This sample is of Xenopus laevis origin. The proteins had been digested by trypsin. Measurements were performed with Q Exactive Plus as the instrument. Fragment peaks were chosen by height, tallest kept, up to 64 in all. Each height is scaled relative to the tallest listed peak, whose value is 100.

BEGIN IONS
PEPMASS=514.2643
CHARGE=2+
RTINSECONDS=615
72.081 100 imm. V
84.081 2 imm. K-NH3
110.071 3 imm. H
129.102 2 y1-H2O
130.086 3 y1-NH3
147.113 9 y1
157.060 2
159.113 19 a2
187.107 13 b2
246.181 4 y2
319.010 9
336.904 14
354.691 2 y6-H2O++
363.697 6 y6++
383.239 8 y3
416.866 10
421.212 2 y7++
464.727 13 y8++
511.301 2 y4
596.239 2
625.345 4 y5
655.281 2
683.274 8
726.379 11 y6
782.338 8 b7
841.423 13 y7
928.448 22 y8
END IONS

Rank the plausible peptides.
{"VSDTNQHVK": "confident"}

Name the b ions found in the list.
b2 and b7.